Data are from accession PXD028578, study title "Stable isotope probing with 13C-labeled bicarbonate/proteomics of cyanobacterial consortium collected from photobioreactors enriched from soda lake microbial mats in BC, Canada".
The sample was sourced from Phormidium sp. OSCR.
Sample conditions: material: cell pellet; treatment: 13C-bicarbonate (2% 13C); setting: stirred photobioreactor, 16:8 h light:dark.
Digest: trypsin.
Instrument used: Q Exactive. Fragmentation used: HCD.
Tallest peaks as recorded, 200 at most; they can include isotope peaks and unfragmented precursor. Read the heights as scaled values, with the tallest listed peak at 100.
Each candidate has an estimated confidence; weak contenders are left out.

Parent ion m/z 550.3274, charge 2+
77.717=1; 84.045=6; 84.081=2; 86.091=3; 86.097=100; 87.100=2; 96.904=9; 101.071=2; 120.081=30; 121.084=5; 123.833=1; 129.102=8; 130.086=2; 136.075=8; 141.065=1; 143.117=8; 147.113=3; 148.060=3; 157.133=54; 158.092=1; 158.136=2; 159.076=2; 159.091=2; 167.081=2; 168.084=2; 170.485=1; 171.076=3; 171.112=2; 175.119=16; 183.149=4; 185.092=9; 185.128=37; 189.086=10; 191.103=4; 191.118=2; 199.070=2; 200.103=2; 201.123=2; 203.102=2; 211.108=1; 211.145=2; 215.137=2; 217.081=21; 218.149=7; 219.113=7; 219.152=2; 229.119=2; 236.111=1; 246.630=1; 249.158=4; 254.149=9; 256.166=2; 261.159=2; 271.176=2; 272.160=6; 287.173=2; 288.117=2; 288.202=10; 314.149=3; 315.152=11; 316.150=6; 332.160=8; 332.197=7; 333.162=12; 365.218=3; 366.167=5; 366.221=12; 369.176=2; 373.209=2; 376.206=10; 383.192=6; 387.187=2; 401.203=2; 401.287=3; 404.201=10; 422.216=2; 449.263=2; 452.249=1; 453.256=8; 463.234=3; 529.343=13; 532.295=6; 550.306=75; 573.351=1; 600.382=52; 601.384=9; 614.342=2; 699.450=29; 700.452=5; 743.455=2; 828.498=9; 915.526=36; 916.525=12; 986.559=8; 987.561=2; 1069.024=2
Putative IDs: {"LASEVAQILR": "high, 99%"}
Modifications: none | Molecular formula: C48H86N14O15 | Calculated monoisotopic mass: 1098.6397 Da | Precursor mass error: +0.5 ppm | Backbone bonds with an ion: 9 of 9 | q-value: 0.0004 | Observed mass: 1098.640 Da
Ion assignments: {"175.119": "y1", "288.202": "y2", "401.287": "y3", "529.343": "y4", "600.382": "y5", "699.450": "y6", "828.498": "y7", "915.526": "y8", "986.559": "y9", "185.128": "b2", "272.160": "b3", "401.203": "b4", "158.092": "y1-NH3", "271.176": "y2-NH3", "449.263": "y8-H2O++", "254.149": "b3-H2O", "383.192": "b4-H2O", "157.133": "a2", "373.209": "a4", "141.065": "internal-AS-H2O", "143.117": "internal-VA-CO", "159.076": "internal-AS", "171.112": "internal-VA", "189.086": "internal-SE-CO", "199.070": "internal-SE-H2O", "200.103": "internal-AQ", "201.123": "internal-EV-CO", "211.108": "internal-EV-H2O", "217.081": "internal-SE", "229.119": "internal-EV", "288.117": "internal-ASE", "316.150": "internal-SEV", "387.187": "internal-ASEV", "84.045": "imm. E-H2O", "86.097": "imm. L/I", "101.071": "imm. Q", "87.100": "imm. L/I iso1", "158.136": "a2 iso1", "601.384": "y5 iso1", "700.452": "y6 iso1", "916.525": "y8 iso1", "987.561": "y9 iso1"}